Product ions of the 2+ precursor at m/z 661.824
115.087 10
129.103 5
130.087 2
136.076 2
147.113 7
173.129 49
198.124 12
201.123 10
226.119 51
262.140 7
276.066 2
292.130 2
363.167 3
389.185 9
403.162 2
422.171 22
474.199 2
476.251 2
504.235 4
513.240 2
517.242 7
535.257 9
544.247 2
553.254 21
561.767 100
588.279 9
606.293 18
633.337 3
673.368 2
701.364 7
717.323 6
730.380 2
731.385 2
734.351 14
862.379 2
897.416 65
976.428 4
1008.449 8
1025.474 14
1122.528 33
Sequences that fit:
1. SLPQYQAIC[Carbamidomethyl]DK (confidence 0.99)
Mods: carbamidomethylation on C9
Matched intensity: 94%
Source protein: UDP glucuronosyltransferase 5 family, polypeptide C3 isoform X4 (ugt5c3, A0AC58HTM5)
Residues the ladder does not order: S1-L2
Interpreted peaks: 129.10 (y1-H2O), 130.09 (y1-NH3), 136.08 (imm Y), 147.11 (y1), 173.13 (a2), 198.12 (int PQ-CO), 201.12 (b2), 226.12 (int PQ), 262.14 (y2), 276.07 (int C[Carbamidomethyl]D), 292.13 (int QY), 363.17 (int YQA), 389.19 (int PQY), 422.17 (y3), 476.25 (int YQAI), 504.24 (y8-H2O 2+), 513.24 (y8 2+), 517.24 (y4-H2O), 535.26 (y4), 553.25 (y9-NH3 2+), 561.77 (y9 2+), 588.28 (y5-H2O), 606.29 (y5), 701.36 (int PQYQAI), 717.32 (y6-NH3), 734.35 (y6), 897.42 (y7), 1008.45 (y8-NH3), 1025.47 (y8), 1122.53 (y9)

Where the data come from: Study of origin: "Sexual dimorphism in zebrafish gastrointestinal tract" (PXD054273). Sample species: Danio rerio. Conditions of this sample: material: gastrointestinal tract. Peptides were generated by digestion with trypsin. Recorded with HCD fragmentation (instrument: Q Exactive HF).